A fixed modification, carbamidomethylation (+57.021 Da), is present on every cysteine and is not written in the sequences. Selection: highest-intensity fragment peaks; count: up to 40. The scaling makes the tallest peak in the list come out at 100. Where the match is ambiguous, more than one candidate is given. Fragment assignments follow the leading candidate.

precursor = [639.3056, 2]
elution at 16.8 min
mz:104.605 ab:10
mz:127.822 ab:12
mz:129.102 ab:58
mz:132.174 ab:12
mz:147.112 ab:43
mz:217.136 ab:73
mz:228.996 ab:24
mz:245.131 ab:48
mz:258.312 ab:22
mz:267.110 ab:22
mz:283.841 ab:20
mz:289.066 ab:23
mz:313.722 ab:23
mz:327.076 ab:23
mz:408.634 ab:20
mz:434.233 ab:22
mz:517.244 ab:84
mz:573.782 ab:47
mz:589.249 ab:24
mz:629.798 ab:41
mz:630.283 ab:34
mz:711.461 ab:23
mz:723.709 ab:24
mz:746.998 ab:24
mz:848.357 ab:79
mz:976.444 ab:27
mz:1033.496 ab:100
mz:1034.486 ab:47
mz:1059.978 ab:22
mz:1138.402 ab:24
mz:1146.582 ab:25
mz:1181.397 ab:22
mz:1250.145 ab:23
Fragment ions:
129.102 y1-H2O
147.112 y1
217.136 a2
245.131 b2
517.244 y9²⁺
573.782 y10²⁺
848.357 y7
976.444 y8
1033.496 y9
1146.582 y10
Rank 1: MLGKDEDENVK
How sure: confident
Modified residues: none
Elemental formula: C52H88N14O21S
Calculated monoisotopic mass: 1276.5969 Da
Precursor mass error: -0.2 ppm
Matched intensity: 52%
Bonds covered: 5 of 10
Observed mass: 1276.597 Da

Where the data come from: Experimental condition: run type: standard. The fragments were produced by HCD. The peptides are synthetic standards.